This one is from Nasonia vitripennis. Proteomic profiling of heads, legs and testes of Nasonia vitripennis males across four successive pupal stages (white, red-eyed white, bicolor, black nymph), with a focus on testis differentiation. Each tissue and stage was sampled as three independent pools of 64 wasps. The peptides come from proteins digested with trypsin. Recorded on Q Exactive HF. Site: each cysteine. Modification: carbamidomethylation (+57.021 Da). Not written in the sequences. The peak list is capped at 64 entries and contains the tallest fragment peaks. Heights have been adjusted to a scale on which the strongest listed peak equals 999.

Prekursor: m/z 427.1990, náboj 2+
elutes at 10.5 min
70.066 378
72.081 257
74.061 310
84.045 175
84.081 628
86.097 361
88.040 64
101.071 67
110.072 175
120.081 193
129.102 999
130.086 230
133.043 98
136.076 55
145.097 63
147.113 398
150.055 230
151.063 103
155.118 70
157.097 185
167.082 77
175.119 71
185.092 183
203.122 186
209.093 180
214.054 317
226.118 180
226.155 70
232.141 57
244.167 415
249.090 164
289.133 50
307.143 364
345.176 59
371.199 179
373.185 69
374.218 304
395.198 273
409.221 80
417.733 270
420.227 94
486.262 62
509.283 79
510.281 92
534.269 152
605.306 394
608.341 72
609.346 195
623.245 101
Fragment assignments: 147.11 (y1+ +K), 307.14 (y2+ +C), 420.23 (y3+ +I), 534.27 (y4+ +N), 605.31 (y5+ +A), 249.09 (b2+ +TM[Oxidation]), 129.10 (y1-H2O+), 130.09 (y1-NH3+), 289.13 (y2-H2O+), 185.09 (b2-CH4SO+), 74.06 (a1+), 395.20 (precursor-CH4SO++), 84.08 (imm(K-NH3)), 86.10 (imm(L/I)), 133.04 (imm(C(cam)))
Suggested sequence: TM[Oxidation]ANICK
Posterior probability: 99%
Other candidates: none found
Monoisotopic mass: 852.3834 Da; Precursor error: +0.1 ppm; Cleavages seen: 5 of 6; Precursor neutral mass: 852.383 Da; Residues whose order the peaks leave open: T1-M2